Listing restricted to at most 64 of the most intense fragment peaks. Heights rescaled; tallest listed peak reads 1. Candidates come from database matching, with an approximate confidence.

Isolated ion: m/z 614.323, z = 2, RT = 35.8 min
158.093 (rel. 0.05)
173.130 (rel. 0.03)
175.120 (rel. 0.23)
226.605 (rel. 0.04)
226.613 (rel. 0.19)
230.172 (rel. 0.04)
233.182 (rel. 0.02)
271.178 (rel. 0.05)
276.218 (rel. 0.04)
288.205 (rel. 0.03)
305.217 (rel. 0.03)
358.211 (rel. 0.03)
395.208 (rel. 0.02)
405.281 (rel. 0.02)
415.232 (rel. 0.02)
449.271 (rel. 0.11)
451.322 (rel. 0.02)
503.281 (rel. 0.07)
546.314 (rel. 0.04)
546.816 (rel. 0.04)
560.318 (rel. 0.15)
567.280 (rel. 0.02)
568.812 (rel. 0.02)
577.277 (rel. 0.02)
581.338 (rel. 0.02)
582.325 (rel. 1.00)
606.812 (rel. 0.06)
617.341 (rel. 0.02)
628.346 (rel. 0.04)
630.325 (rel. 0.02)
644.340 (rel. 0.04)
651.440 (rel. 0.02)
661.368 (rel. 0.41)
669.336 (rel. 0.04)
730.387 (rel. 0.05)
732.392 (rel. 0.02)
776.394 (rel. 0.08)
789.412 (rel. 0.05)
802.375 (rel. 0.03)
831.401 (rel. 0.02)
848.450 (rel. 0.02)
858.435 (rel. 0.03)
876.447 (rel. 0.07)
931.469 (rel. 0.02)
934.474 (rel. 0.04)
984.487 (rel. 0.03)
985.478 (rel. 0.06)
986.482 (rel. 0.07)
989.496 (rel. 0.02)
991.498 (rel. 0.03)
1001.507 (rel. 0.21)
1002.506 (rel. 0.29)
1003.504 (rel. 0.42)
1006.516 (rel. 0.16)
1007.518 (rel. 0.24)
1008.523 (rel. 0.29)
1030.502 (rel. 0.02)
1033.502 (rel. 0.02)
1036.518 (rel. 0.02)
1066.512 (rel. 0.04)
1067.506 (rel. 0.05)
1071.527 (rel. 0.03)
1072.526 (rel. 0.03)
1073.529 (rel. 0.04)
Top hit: [TMTpro]-M[Oxidation]DTGAGSIR (0.99)
Theoretical neutral mass: 1226.6250 Da | Intensity explained: 43% | Bonds covered: 5 of 8 | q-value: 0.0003 | From protein: ATPase inhibitor, mitochondrial (Atp5if1, O35143) | Residues: 33-41 | Residues the ladder does not order: G4-S7
Peak labels:
* 582.325 = parent-CH4SO++
* 661.368 = y7
* 175.120 = y1
* 560.318 = y6
* 776.394 = y8
* 503.281 = b2-CH4SO
* 876.447 = b7-CH4SO
* 271.178 = y2-NH3
* 789.412 = b6-CH4SO
* 158.093 = y1-NH3
* 644.340 = y7-NH3
* 288.205 = y2
* 358.211 = y3-NH3
* 305.217 = cleaved tag
* 415.232 = y4-NH3
* 732.392 = b5-CH4SO
* 567.280 = b2

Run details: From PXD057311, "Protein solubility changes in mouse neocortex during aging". Material from Mus musculus was analysed. Recorded for this sample: run type: fraction series; material: neocortex; fraction: basic pH fraction 54. Digestion protease: trypsin. Spectra were acquired by HCD fragmentation; the instrument was Orbitrap Exploris 480.